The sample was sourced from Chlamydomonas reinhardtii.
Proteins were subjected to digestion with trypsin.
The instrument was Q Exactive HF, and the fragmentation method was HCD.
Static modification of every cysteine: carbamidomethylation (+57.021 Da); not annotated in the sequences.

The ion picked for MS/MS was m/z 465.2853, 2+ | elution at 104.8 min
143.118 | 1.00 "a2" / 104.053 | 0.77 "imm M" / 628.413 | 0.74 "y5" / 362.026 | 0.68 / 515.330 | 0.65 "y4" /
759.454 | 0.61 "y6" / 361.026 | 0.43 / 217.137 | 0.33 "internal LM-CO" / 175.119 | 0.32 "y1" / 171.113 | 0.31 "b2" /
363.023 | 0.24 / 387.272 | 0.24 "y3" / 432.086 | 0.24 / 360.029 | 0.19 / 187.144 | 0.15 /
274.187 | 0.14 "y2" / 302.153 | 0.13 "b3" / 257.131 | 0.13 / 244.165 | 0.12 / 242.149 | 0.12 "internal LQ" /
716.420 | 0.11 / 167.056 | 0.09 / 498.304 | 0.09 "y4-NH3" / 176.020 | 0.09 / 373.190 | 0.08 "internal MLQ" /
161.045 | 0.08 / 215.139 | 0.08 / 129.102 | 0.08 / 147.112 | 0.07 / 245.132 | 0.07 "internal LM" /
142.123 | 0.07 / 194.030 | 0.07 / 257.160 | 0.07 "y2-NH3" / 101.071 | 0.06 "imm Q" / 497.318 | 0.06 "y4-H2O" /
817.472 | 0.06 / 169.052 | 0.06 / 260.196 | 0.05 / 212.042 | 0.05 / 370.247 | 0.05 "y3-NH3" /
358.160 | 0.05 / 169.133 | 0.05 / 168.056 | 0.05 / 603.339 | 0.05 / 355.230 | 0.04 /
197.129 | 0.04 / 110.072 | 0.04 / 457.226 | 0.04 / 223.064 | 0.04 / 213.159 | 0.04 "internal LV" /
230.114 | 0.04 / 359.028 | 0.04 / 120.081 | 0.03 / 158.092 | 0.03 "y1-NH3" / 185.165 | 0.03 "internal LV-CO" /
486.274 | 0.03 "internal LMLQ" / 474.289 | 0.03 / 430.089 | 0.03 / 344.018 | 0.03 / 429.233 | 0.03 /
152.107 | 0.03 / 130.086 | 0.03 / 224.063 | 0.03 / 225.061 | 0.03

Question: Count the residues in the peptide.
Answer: Residues: 8.

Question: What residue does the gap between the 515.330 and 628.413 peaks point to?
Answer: Difference 113.083, in line with leucine or isoleucine (L/I) (residue mass 113.084).

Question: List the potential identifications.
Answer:
- GLMLQLVR: secure, 99%

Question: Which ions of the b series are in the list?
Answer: b2 and b3.

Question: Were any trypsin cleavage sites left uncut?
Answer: No, none.

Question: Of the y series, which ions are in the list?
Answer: y1, y2, y3, y4, y5 and y6.